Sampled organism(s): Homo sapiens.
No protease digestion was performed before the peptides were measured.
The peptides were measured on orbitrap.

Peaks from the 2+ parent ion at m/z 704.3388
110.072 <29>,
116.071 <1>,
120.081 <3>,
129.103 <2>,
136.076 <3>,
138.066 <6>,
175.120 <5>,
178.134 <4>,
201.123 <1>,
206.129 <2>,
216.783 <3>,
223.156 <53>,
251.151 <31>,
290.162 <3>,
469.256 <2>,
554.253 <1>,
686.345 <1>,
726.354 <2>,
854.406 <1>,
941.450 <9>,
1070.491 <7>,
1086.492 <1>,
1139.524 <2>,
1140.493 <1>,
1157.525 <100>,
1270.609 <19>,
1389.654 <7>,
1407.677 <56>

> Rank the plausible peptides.
- HISESQQEFFR - 0.99

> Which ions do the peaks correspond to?
y9 at 1157.525, prec at 1407.677, a2 at 223.156, b2 at 251.151, immonium H at 110.072, y10 at 1270.609, y7 at 941.450, y8 at 1070.491, y1 at 175.120, immonium F at 120.081, y3 at 469.256, y9-H2O at 1139.524, y5 at 726.354, y6 at 854.406, y9-NH3 at 1140.493, int. IS at 201.123, b9 at 1086.492, b5 at 554.253

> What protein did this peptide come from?
Uncharacterized protein C1orf21 (C1orf21, Q9H246), residues 91 to 101.

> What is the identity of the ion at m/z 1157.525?
For m/z 1157.525, the assignment is y9: the last 9 residues (SESQQEFFR), charge 1+.